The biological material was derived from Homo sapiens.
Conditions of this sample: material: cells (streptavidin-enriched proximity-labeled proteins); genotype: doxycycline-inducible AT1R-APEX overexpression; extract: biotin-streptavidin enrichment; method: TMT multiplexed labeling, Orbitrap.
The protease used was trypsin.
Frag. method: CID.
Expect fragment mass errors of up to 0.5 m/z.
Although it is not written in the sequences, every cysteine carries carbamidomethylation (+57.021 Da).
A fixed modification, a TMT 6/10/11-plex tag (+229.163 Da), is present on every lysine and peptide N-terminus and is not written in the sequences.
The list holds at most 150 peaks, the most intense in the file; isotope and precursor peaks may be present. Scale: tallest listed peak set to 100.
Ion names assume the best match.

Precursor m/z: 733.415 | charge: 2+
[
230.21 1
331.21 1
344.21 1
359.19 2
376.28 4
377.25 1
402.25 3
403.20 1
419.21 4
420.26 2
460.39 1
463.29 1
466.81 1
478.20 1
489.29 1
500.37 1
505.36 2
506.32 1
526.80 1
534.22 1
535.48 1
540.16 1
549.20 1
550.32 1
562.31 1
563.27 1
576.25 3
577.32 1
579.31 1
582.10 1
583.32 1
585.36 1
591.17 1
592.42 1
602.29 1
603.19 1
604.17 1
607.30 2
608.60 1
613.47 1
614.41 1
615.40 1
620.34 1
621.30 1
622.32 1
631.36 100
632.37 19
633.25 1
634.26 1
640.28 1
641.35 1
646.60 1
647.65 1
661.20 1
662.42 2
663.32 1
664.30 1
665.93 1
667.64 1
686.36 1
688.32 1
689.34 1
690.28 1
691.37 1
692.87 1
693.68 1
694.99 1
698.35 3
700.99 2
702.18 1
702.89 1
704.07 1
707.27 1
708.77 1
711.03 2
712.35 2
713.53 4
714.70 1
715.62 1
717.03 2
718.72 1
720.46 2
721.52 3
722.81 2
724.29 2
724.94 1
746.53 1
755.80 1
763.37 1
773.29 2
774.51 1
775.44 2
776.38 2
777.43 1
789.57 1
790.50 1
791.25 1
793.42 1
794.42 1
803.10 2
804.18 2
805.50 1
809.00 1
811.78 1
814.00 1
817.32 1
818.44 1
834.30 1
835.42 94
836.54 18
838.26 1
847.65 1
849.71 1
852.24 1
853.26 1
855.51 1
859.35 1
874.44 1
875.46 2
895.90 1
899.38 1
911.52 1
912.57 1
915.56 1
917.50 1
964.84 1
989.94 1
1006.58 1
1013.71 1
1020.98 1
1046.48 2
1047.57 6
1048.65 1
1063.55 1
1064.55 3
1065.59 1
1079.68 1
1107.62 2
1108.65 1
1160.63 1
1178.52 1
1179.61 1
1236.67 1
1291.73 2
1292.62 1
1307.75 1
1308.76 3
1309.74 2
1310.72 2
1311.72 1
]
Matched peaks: 631.36 is y5; 359.19 is b1 +E; 720.46 is b4 +TFL; 835.42 is b5 +D; 632.37 is y5 13C; 836.54 is b5 13C
Rank 1: ETFLDPFVLR (99%)
PTMs: only the fixed ones; Monoisotopic mass: 1464.8180 Da; Intensity explained: 58%; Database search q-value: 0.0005; Protein match: Receptor-type tyrosine-protein phosphatase gamma (PTPRG, P23470); Protein positions: 230-239; Precursor neutral mass: 1464.815 Da